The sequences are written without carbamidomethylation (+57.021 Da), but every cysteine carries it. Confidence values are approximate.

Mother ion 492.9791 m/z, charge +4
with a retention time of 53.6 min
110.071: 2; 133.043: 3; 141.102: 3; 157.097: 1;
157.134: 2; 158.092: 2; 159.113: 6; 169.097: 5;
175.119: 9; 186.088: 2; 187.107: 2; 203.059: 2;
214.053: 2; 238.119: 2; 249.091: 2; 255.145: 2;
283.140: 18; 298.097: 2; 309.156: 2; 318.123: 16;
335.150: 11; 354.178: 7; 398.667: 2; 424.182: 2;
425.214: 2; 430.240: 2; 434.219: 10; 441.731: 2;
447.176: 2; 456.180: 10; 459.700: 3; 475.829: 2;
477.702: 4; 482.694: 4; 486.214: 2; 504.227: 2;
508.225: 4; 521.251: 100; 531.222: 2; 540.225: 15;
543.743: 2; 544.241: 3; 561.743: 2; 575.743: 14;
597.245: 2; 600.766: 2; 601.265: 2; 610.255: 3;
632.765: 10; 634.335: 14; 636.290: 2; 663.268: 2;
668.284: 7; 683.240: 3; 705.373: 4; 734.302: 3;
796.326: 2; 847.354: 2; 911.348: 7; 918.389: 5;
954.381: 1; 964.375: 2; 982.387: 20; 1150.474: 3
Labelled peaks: y(1)+ +R 175.119, y(2)+ +C 335.150, y(3)+ +V 434.219, y(4)+ +S 521.251, y(5)+ +I 634.335, y(6)+ +A 705.373, b(2)+ +TM(ox) 249.091, b(5)+ +HCH 683.240, b(6)+ +L 796.326, b(6)++ 398.667, b(7)+ +D 911.348, b(7)++ 456.180, b(8)+ +A 982.387, b(9)++ +P 540.225, b(10)+ +A 1150.474, b(10)++ 575.743, b(11)++ +N 632.765, b(12)++ +A 668.284, y(1)-NH3+ 158.092, y(2)-NH3+ 318.123, y(4)-NH3+ 504.227, y(5)-NH3++ 309.156, b(7)-CH4SO+ 847.354, b(7)-H2O++ 447.176, b(8)-CH4SO+ 918.389, b(8)-H2O+ 964.375, b(8)-H2O++ 482.694, b(9)-H2O++ 531.222, internal AP-CO 141.102, internal SV-CO 159.113, internal AP 169.097, internal AN 186.088, internal SV 187.107, internal PAN 283.140, internal HC 298.097, internal APAN 354.178, imm H 110.071, imm C(cam) 133.043
Peptide call: TM(ox)HCHLDAPANAISVCR
Confidence: 99%
Modified residues: oxidation on M2
Cleavages seen: 13 of 16
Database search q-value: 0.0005
Protein: GATOR2 complex protein WDR24 (WDR24, Q96S15)
Residues: 20-36
Species: Homo sapiens
Order taken from the database: T1-M2, H3-H5

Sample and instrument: Sample species: Homo sapiens. The protease here was trypsin. Spectra were acquired by HCD fragmentation; the instrument was Orbitrap Fusion Lumos.